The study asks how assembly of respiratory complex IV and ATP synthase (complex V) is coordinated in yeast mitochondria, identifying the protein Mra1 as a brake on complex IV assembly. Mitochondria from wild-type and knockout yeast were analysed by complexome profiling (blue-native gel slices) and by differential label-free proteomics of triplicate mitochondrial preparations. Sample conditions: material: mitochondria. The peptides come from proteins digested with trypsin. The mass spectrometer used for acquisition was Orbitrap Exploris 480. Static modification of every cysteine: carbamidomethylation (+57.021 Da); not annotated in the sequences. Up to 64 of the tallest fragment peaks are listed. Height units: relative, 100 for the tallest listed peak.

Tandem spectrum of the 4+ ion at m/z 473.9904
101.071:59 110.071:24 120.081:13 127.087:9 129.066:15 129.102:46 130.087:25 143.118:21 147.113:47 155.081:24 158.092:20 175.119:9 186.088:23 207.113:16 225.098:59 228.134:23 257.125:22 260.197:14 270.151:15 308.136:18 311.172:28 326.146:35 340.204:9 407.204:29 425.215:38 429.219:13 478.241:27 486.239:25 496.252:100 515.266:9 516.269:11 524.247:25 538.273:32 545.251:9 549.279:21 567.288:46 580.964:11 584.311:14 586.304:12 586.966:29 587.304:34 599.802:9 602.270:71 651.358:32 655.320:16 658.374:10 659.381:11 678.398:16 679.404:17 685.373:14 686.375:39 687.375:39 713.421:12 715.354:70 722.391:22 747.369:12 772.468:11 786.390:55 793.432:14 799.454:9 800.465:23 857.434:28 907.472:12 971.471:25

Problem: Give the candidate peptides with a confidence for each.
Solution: SHTVAAQGGINAALGNM[+15.9949]HK, 99%

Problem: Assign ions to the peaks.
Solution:
101.07 → immonium Q
110.07 → immonium H
129.10 → y1-18
130.09 → y1-17
147.11 → y1
158.09 → int QG-28
186.09 → int QG
225.10 → b2
228.13 → int IN
257.13 → int AQG
308.14 → b3-18
326.15 → b3
407.20 → b4-18
425.22 → b4
429.22 → y8^2+
478.24 → b5-18
486.24 → y9^2+
496.25 → b5
538.27 → y5-64
545.25 → y4
549.28 → b6-18
567.29 → b6
599.80 → y12^2+
602.27 → y5
651.36 → y6-64
655.32 → y13-17^2+
715.35 → y6
722.39 → y7-64
786.39 → y7
793.43 → y8-64
857.43 → y8
907.47 → y9-64
971.47 → y9

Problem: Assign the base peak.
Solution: The ion b5 gives the peak at m/z 496.252; it corresponds to the first 5 residues (SHTVA), charge 1+.

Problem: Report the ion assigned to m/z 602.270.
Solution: m/z 602.270 is assigned as y5, that is, the last 5 residues (GNMHK), charge 1+.

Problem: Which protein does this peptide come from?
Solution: Succinate dehydrogenase [ubiquinone] flavoprotein subunit, mitochondrial (SDH1, Q00711), residues 89 to 107.